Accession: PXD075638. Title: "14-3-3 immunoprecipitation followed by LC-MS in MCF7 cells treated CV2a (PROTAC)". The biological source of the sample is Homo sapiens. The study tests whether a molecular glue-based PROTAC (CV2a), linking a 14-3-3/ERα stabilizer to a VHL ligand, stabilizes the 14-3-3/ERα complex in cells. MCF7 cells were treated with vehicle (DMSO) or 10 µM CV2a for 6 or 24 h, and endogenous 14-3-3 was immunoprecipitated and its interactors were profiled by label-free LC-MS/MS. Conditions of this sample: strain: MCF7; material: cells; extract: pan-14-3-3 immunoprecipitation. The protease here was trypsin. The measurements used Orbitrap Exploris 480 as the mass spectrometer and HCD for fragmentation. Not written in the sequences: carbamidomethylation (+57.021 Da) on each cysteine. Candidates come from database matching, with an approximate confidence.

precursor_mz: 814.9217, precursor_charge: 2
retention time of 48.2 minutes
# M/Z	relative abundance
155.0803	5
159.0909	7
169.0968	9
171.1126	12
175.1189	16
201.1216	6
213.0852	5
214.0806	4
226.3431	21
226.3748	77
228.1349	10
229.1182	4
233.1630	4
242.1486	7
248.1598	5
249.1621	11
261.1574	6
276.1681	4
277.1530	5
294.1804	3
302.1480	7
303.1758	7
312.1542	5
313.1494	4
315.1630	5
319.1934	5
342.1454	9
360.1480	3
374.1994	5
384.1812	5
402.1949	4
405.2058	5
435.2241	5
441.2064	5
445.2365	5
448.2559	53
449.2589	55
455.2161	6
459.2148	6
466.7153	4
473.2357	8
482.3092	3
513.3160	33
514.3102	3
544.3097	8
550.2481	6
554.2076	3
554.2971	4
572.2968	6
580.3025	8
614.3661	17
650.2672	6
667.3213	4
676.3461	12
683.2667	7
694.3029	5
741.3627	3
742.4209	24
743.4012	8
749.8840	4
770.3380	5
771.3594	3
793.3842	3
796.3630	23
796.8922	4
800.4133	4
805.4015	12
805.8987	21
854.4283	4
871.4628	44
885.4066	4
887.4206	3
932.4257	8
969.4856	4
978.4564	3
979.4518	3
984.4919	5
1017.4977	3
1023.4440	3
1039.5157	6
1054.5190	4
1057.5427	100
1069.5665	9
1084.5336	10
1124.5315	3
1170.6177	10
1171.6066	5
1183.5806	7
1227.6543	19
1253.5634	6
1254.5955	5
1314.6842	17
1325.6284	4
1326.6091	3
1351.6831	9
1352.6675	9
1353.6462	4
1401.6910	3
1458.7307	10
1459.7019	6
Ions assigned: 175.1189 y1 +R, 513.3160 y4 +PQI, 614.3661 y5 +T, 742.4209 y6 +Q, 871.4628 y7 +E, 1057.5427 y8 +W, 1170.6177 y9 +I, 1227.6543 y10 +G, 1314.6842 y11 +S, 1401.6910 y12 +S, 1458.7307 y13 +G, 171.1126 b2 +VA, 228.1349 b3 +G, 315.1630 b4 +S, 402.1949 b5 +S, 459.2148 b6 +G, 572.2968 b7 +I, 887.4206 b9 +WE, 854.4283 y7-17, 1039.5157 y8-18, 384.1812 b5-18, 441.2064 b6-18, 554.2971 b7-18, 544.3097 a7, 159.0909 imm(W)
First choice: VAGSSGIWEQTPQIR
Chance of being right: 0.99
Formula: C71H113N21O23; Mass error: -1.8 ppm; Intensity explained: 38%; Backbone bonds with an ion: 11 of 14; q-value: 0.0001; From protein: Zinc finger protein 40 (HIVEP1, P15822); Residues: 1015-1029; Organism: Homo sapiens; Measured neutral mass: 1627.829 Da; Residues whose order the peaks leave open: V1-A2, P12-I14